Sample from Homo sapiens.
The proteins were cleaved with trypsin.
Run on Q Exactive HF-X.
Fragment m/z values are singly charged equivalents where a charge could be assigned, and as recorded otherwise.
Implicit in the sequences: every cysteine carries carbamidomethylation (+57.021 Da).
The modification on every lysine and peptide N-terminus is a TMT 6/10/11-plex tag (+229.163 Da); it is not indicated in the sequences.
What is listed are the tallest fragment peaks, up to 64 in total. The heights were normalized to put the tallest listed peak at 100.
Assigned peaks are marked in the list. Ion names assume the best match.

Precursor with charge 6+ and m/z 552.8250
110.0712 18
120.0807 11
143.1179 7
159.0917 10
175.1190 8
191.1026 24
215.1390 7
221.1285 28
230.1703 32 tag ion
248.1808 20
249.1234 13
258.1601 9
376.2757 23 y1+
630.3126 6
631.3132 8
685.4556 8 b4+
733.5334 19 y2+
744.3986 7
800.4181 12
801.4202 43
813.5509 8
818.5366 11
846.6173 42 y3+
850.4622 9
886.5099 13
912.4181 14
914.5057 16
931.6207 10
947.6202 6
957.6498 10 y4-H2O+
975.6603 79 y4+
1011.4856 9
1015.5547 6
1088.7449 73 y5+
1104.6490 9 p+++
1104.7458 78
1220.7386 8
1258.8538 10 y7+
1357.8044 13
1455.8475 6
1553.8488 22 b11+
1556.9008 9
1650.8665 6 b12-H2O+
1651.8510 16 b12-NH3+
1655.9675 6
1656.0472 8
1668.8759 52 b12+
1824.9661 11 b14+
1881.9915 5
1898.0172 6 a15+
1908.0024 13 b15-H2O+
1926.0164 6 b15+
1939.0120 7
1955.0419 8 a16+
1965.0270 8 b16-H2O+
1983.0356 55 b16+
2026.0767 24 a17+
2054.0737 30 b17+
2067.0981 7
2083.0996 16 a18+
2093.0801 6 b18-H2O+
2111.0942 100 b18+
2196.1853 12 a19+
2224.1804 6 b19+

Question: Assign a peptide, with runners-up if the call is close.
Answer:
1. IVSRPEELREDDVGTGAGLLEIKK 99%